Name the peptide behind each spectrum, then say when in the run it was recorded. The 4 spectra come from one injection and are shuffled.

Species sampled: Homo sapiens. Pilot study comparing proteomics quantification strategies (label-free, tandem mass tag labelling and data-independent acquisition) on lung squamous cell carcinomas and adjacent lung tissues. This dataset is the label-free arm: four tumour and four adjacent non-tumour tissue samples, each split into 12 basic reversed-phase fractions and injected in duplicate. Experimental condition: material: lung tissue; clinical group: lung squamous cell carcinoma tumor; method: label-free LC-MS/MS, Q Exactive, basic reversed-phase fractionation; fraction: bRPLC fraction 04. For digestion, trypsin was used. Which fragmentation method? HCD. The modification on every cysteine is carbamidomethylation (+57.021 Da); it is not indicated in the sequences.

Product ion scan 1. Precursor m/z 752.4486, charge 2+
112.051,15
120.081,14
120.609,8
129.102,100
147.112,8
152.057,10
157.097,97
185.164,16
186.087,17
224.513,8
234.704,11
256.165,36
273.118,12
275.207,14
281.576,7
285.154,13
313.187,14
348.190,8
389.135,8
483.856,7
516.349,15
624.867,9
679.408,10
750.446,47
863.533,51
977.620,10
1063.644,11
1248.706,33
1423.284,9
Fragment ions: a1 129.10 | b1 157.10 | y7 863.53 | y6 750.45 | b2 256.17 | GQ internal 186.09 | y4 516.35 | y2 275.21 | b3 313.19 | VGQ internal 285.15 | GQS internal 273.12 | y9 1063.64 | y5 679.41 | y11²⁺ 624.87 | IAY internal 348.19 | y1 147.11
Ranking:
* [Carbamyl]-LVGQSIIAYLQKK (99%)
RT (min): 62.1

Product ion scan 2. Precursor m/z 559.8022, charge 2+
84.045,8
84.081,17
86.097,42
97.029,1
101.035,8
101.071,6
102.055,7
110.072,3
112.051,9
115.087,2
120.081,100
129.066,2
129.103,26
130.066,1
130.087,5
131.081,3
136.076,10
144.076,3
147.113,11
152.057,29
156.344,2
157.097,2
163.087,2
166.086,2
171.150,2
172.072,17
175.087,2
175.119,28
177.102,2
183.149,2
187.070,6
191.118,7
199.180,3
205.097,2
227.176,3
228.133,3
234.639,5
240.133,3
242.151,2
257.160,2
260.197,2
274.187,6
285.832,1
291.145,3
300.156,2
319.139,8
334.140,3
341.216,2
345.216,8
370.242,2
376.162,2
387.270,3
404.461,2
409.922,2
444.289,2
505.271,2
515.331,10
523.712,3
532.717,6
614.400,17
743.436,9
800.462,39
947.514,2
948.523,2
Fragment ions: immonium F 120.08 | immonium L/I 86.10 | y7 800.46 | y1 175.12 | y5 614.40 | b2 172.07 | y4 515.33 | y6 743.44 | immonium E-H2O 84.05 | b1 101.04 | b3 319.14 | immonium E 102.06 | immonium Q 101.07 | y2 274.19 | GE internal 187.07 | FGE internal 334.14 | y3 387.27 | a2 144.08 | VQ internal 228.13 | a3 291.15 | b4 376.16 | FG internal 205.10 | VQL internal 341.22 | y2-NH3 257.16 | y3-NH3 370.24 | FG-CO internal 177.10 | QL internal 242.15
Ranking:
* [Carbamyl]-GAFGEVQLVR (99%)
RT (min): 46.4

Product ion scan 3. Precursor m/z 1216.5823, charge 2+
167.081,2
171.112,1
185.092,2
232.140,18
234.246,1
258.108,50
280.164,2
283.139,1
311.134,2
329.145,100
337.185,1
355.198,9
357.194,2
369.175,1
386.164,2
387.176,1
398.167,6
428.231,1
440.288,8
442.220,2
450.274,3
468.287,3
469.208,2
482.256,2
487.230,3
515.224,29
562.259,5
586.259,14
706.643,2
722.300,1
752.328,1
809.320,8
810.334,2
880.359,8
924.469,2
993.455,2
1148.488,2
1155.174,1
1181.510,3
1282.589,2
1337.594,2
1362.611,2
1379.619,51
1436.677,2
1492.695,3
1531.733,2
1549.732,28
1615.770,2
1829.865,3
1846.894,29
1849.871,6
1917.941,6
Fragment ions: b3 329.15 | y13 1379.62 | b2 258.11 | b4 515.22 | y18 1846.89 | y15 1549.73 | y2 232.14 | b5 586.26 | PSIG internal 355.20 | y7 809.32 | y8 880.36 | y19 1917.94 | y5 562.26 | y11 1181.51 | y14 1492.70 | a4 487.23 | y18-NH3 1829.87 | y13-NH3 1362.61 | PS internal 185.09 | b3-H2O 311.13 | VAW internal 357.19 | y9 993.46 | y15-H2O 1531.73 | y12 1282.59 | PS-H2O internal 167.08 | y6 722.30 | VAWA internal 428.23 | VA internal 171.11 | b7-H2O 752.33
Ranking:
* [Carbamyl]-DVAWAPSIGLPTSTIASCSQDGR (99%)
RT (min): 62.4

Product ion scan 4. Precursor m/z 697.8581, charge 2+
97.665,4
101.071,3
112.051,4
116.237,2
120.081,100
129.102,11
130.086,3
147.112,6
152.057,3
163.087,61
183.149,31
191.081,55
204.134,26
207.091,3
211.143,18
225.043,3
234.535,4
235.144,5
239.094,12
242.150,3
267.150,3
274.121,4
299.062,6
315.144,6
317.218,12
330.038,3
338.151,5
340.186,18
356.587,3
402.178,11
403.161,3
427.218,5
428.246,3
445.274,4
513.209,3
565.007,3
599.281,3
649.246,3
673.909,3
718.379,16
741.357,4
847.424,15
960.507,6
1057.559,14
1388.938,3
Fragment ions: immonium F 120.08 | a1 163.09 | b1 191.08 | PL-CO internal 183.15 | y2 204.13 | PL internal 211.14 | PLE internal 340.19 | y6 718.38 | y7 847.42 | y9 1057.56 | y3 317.22 | SWQ internal 402.18 | y1-H2O 129.10 | y1 147.11 | WQ internal 315.14 | y8 960.51 | b2 338.15 | PLES internal 427.22 | y4 445.27 | PLESWQ internal 741.36 | y1-NH3 130.09 | QI internal 242.15 | ESW internal 403.16 | y4-NH3 428.25 | immonium Q 101.07
Ranking:
* [Carbamyl]-FFPLESWQIGK (99%)
RT (min): 80.2